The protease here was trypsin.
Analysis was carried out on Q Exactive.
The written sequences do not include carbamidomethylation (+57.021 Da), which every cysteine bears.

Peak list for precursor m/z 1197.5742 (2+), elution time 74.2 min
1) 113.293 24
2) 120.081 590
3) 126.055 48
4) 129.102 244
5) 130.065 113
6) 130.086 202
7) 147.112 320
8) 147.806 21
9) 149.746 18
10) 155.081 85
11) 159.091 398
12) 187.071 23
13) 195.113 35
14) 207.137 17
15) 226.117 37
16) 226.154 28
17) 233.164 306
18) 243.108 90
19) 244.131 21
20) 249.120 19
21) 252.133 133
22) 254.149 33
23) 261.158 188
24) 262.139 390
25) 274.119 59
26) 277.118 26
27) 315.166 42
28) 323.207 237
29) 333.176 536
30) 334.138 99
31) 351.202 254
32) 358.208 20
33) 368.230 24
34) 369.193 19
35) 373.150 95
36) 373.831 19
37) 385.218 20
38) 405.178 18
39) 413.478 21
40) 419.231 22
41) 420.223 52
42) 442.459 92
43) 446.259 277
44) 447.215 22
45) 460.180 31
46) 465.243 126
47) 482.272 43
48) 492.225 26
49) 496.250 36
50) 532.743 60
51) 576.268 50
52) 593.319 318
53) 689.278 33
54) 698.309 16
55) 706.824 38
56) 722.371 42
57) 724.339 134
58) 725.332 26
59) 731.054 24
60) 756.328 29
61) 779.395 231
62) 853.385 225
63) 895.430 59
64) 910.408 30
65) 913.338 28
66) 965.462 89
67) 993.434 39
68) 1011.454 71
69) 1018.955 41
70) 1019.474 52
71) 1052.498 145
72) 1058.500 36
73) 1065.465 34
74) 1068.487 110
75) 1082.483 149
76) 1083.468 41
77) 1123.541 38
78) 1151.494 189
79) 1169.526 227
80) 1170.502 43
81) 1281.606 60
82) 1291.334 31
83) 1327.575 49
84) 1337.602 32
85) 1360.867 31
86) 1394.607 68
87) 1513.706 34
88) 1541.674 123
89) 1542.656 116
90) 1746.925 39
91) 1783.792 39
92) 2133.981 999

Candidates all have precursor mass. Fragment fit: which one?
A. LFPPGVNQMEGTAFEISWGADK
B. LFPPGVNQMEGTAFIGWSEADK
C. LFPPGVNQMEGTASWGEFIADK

Candidate C.

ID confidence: confident
Marked peaks:
120.081,immonium F
129.102,y(1)-H2O
130.086,y(1)-NH3
147.112,y(1)
155.081,internal PG
159.091,immonium W
187.071,internal EG
195.113,internal PP
233.164,a(2)
243.108,internal NQ
244.131,y(2)-H2O
249.120,internal EF-CO
252.133,internal PPG
254.149,internal PGV
261.158,b(2)
262.139,y(2)
274.119,internal SW
277.118,internal EF
315.166,y(3)-H2O
333.176,y(3)
334.138,internal GEF
351.202,internal PPGV
358.208,b(3)
373.150,internal WGE
446.259,y(4)
460.180,internal SWGE
465.243,internal PPGVN
496.250,internal PGVNQ
593.319,y(5)
722.371,y(6)
779.395,y(7)
965.462,y(8)
1018.955,y(19) 2+
1052.498,y(9)
1058.500,y(20)-H2O 2+
1123.541,y(10)
1281.606,y(12)
1541.674,y(14)
1783.792,y(16)
2133.981,y(20)